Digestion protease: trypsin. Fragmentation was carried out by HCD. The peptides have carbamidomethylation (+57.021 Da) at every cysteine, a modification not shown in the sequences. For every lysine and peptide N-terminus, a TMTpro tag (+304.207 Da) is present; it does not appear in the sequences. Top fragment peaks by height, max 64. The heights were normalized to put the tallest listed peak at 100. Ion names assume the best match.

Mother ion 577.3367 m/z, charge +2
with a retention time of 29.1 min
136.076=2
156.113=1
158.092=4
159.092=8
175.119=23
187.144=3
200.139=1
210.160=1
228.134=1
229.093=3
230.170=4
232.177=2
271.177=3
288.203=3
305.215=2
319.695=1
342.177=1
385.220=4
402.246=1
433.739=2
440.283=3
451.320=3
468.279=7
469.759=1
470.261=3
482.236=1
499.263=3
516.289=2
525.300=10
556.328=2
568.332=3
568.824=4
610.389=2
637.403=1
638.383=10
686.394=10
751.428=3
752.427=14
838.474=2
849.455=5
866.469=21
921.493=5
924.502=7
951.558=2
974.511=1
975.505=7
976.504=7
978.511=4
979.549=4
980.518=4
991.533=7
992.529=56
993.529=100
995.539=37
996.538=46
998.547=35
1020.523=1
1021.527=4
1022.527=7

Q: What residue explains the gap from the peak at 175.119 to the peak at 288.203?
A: The spacing comes out at 113.084. That corresponds to leucine or isoleucine (L/I), residue mass 113.084.

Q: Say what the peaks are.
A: 175.119 is y1 +R | 288.203 is y2 +I | 402.246 is y3 +N | 516.289 is y4 +N | 686.394 is y6 +GI | 468.279 is b1 +Y | 525.300 is b2 +G | 638.383 is b3 +I | 752.427 is b4 +N | 866.469 is b5 +N | 979.549 is b6 +I | 158.092 is y1-NH3 | 271.177 is y2-NH3 | 385.220 is y3-NH3 | 499.263 is y4-NH3 | 440.283 is a1 | 610.389 is a3 | 838.474 is a5 | 951.558 is a6 | 568.332 is precursor-H2O²⁺ | 568.824 is precursor-NH3²⁺ | 342.177 is internal INN | 136.076 is Imm-Y | 305.215 is tag ion

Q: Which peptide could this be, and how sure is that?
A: YGINNIR [almost certain, 99%]

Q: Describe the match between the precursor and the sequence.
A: Calculated m/z 577.3361 implies an error of +1.1 ppm.